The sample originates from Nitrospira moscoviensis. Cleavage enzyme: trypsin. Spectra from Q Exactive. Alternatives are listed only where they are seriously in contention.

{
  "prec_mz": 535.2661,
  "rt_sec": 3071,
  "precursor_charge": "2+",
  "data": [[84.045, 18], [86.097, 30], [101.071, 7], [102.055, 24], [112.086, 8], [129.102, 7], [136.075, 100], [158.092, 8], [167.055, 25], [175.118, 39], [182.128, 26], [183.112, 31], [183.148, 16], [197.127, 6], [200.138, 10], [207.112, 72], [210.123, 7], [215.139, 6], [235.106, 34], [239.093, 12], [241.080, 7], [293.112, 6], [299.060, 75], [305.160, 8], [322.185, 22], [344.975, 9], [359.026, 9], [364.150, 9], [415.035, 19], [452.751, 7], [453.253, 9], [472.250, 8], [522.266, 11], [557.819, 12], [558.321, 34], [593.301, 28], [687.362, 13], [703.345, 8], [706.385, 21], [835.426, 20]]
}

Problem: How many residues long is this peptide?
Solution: The peptide is 9 residues long.

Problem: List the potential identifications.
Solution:
  AYEIAAEFR [confident]

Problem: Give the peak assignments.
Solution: imm(E-18) 84.05; imm(L/I) 86.10; imm(E) 102.06; imm(R-17) 112.09; imm(Y) 136.08; y1-17 158.09; y1 175.12; a2 207.11; b2 235.11; YE internal 293.11; y2-17 305.16; y2 322.19; b3 364.15; y4 522.27; y5 593.30; y6 706.39; y7 835.43

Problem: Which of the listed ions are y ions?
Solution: y1, y2, y4, y5, y6 and y7.